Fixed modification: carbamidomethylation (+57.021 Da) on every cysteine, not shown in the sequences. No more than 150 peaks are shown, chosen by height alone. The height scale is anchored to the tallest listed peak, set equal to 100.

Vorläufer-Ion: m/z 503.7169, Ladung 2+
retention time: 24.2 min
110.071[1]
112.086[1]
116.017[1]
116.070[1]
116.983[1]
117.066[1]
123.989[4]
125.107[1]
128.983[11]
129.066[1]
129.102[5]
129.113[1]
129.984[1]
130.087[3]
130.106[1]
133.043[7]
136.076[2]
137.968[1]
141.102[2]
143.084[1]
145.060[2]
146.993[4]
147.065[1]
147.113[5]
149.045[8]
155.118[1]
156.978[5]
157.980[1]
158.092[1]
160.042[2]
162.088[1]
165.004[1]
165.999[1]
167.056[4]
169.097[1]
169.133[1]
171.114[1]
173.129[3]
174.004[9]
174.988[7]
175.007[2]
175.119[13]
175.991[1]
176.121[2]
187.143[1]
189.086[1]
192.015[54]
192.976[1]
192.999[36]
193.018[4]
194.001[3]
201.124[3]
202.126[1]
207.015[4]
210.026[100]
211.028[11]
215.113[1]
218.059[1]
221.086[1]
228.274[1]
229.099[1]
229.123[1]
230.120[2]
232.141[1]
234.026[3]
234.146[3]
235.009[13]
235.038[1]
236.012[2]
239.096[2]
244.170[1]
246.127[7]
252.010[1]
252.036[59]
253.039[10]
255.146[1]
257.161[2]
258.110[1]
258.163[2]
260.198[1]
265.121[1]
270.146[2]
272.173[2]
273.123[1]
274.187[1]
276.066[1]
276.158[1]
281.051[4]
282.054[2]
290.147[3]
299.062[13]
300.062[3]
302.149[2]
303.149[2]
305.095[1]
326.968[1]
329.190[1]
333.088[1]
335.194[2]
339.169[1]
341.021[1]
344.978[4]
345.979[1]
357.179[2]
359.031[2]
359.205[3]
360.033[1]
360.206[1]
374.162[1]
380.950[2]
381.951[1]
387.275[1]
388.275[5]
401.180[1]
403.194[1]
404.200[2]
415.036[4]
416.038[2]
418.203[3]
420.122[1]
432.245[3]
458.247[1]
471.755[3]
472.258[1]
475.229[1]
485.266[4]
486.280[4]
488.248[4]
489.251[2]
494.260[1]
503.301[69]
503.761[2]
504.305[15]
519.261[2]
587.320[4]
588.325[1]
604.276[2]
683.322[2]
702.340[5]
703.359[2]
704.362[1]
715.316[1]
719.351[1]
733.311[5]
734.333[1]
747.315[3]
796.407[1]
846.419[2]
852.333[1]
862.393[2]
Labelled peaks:
- 175.119: y1 +R
- 272.173: y2 +P
- 359.205: y3 +S
- 488.248: y4 +E
- 587.320: y5 +V
- 702.340: y6 +D
- 862.393: y7 +C
- 145.060: b2 +SG
- 305.095: b3 +C
- 420.122: b4 +D
- 158.092: y1-NH3
- 255.146: y2-NH3
- 117.066: a2
- 112.086: Imm-R-NH3
- 129.113: Imm-R
- 133.043: Imm-C(cam)
- 176.121: y1 M+1
- 360.206: y3 M+1
- 489.251: y4 M+1
- 588.325: y5 M+1
Best match: SGCDVESPR
Estimated confidence: 90%
Modified residues: only the fixed ones; Formula: C38H63N13O17S; Calculated mass: 1005.4186 Da; Mass error: +0.7 ppm; Explained intensity: 8%; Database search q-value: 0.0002; Observed mass: 1005.419 Da

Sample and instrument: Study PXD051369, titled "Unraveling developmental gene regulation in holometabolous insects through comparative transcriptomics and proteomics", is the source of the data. Source species: Bombyx mori. Sample conditions: material: whole animal; time: egg, freshly laid (white); stage: egg. The protease used was trypsin. Acquired on Orbitrap Exploris 480 with HCD.